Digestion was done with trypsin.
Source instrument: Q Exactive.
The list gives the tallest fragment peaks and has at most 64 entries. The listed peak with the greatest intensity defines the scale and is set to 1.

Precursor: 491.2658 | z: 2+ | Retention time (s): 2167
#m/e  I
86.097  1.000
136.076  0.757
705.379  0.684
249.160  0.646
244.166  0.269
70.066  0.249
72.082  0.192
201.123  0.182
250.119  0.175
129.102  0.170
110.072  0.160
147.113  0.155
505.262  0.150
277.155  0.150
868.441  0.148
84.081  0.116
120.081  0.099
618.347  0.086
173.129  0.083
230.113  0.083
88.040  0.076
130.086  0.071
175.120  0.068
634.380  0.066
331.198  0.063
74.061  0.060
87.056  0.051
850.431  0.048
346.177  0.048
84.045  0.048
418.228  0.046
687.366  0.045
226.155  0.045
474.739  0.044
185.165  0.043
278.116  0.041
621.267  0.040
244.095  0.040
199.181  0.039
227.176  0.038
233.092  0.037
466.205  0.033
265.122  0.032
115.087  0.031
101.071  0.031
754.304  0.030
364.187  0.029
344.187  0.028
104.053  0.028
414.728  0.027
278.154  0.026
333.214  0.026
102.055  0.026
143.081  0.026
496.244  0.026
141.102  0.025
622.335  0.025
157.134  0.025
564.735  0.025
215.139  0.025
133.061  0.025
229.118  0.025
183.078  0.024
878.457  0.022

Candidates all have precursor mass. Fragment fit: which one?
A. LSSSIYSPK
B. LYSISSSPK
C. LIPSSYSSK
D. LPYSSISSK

The answer is B, LYSISSSPK. In terms of matched b and y ions, the counts are 5 for A, 10 for B, 3 for C and 2 for D.

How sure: confident
Peak assignments:
  70.066 imm. P
  84.081 imm. K-NH3
  86.097 imm. L/I
  129.102 y(1)-H2O
  130.086 y(1)-NH3
  136.076 imm. Y
  147.113 y(1)
  173.129 int SI-CO
  201.123 int SI
  226.155 y(2)-H2O
  244.166 y(2)
  249.160 a(2)
  277.155 b(2)
  331.198 y(3)
  344.187 y(7)-H2O^2
  346.177 b(3)-H2O
  364.187 b(3)
  418.228 y(4)
  505.262 y(5)
  618.347 y(6)
  687.366 y(7)-H2O
  705.379 y(7)
  850.431 y(8)-H2O
  868.441 y(8)